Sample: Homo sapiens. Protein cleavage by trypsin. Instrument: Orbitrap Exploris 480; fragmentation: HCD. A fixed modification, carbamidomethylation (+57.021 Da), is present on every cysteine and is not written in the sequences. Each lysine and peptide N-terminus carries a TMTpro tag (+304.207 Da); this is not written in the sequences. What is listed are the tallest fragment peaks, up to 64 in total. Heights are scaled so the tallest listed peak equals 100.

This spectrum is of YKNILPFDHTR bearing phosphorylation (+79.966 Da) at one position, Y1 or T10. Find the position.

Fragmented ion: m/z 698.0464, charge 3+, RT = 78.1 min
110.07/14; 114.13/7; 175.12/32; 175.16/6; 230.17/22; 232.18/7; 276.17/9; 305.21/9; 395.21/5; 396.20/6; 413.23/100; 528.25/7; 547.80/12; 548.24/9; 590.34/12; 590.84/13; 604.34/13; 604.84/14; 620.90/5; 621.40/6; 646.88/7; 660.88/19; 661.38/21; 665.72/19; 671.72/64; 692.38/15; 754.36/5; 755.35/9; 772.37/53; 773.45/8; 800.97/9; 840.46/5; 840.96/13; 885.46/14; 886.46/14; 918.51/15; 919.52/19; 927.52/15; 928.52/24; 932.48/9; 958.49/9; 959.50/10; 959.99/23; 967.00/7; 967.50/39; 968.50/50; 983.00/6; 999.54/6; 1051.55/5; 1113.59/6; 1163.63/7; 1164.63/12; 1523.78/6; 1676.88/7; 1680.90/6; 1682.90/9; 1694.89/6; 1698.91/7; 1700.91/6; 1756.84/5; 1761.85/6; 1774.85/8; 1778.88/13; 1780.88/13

site: Y1 | peptide: Y(+79.97)KNILPFDHTR. The ions y3 at 413.23, b5^2+ at 660.88 and y6 at 772.37 fit Y1 and not T10.

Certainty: firm
Labelled peaks: 110.07 immonium H, 175.12 y1, 276.17 y2, 305.21 intact tag, 395.21 y3-H2O, 396.20 y3-NH3, 413.23 y3, 528.25 y4, 547.80 b3^2+, 548.24 b1, 604.34 b4^2+, 604.84 b4^2+ iso1, 660.88 b5^2+, 661.38 b5^2+ iso1, 692.38 parent-NH3^3+, 754.36 y6-H2O, 755.35 y6-NH3, 772.37 y6, 840.46 b8^2+, 885.46 y7, 886.46 y7 iso1